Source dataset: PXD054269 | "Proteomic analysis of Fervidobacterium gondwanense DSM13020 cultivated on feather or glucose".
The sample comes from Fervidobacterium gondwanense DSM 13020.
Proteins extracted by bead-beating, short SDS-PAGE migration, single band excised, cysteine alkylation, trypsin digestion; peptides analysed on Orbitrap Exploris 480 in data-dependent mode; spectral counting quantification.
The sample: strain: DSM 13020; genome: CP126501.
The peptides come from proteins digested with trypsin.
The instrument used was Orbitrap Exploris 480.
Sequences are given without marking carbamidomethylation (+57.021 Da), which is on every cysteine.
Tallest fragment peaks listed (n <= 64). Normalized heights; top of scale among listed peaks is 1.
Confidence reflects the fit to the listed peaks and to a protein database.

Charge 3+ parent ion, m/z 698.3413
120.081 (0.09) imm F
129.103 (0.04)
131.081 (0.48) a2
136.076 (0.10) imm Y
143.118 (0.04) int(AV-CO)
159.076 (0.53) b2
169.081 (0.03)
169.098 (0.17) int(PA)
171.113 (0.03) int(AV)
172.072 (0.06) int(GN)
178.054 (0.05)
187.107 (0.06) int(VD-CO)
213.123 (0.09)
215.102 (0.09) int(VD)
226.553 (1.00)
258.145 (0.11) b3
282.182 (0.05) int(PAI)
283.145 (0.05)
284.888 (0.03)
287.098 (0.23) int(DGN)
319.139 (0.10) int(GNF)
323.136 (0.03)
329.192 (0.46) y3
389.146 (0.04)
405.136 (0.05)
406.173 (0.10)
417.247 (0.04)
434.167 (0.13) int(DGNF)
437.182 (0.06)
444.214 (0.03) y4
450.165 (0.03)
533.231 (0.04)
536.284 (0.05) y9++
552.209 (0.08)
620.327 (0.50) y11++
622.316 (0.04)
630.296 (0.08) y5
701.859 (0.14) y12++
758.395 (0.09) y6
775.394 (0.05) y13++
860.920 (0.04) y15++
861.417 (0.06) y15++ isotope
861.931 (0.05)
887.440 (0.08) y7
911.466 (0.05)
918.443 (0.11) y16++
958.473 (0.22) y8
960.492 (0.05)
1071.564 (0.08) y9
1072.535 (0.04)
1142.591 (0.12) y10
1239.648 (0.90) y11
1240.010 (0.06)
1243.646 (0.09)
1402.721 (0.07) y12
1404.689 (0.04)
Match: SAVDGNFYPAIAEKWDGPR, 0.99
Elemental formula: C95H137N25O29
Calculated mass: 2092.0014 Da
Error: +0.3 ppm
Explained intensity: 71%
Bonds covered: 14 of 18
Protein match: Peptide/nickel transport system substrate-binding protein (SAMN02745226_00411, A0A1M7S0N2)
Protein's organism: Fervidobacterium gondwanense
Order taken from the database: S1-A2, G5-N6, G17-R19